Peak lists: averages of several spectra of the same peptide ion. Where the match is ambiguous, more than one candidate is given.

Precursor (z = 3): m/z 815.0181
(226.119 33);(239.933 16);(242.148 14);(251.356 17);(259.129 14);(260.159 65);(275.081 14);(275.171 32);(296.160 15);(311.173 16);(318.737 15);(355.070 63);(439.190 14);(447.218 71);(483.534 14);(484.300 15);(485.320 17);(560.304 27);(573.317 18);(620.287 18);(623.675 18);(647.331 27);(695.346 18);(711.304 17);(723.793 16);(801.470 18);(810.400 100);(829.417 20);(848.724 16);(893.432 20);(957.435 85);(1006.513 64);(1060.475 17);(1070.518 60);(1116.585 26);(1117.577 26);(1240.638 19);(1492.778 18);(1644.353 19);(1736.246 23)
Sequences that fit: {"NTC(+57.02)TYC(+57.02)SVGC(+57.02)GLLM(+15.99)YSLGDGAK": "90%"}
Elemental formula: C100H159N27O36S4; Calculated mass: 2442.0324 Da; Residues whose order the peaks leave open: N1-L12, G18-D19, G20-K22
Assignments: 810.400 = y8, 957.435 = y9, 447.218 = y5, 1006.513 = y10-CH4SO, 1070.518 = y10, 275.171 = y3, 560.304 = y6, 647.331 = y7, 893.432 = y9-CH4SO, 275.081 = internal-GC(+57.02)G

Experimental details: Sample species: Escherichia coli. Fragmentation was carried out by HCD.